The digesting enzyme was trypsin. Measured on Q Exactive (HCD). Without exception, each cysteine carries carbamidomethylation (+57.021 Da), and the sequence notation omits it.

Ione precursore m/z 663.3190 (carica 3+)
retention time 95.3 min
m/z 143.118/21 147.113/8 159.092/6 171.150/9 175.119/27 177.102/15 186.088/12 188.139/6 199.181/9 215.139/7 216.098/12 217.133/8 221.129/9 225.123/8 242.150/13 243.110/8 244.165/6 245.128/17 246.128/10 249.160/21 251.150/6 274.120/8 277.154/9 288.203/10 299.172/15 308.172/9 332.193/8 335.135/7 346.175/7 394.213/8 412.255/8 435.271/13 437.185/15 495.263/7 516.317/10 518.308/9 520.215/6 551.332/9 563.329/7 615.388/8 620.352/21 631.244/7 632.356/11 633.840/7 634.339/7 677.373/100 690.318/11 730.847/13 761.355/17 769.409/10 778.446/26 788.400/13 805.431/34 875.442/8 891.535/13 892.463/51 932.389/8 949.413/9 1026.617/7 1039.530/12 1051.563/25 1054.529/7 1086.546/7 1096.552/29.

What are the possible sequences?
- LQNGYNAMGFSQGGQFLR	0.99

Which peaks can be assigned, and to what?
- y1, 175.119
- int(NA), 186.088
- int(SQ), 216.098
- b2-NH3, 225.123
- b2, 242.150
- int(QN), 243.110
- y2, 288.203
- int(NGY), 335.135
- y3, 435.271
- y4, 563.329
- y5, 620.352
- y6, 677.373
- b6, 690.318
- b7, 761.355
- y7-NH3, 788.400
- y7, 805.431
- y8-NH3, 875.442
- y8, 892.463
- b9-NH3, 932.389
- b9, 949.413
- y9, 1039.530
- y10, 1096.552

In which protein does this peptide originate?
Palmitoyl-protein thioesterase 1 (NEMVEDRAFT_v1g187212, A7S9F2), residues 65 to 82.

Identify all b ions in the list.
b2, b6, b7 and b9.

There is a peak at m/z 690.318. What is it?
The peak at m/z 690.318 is b6: the first 6 residues (LQNGYN), charge 1+.

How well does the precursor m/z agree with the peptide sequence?
Against the calculated m/z of 663.3196, the error is -0.9 ppm.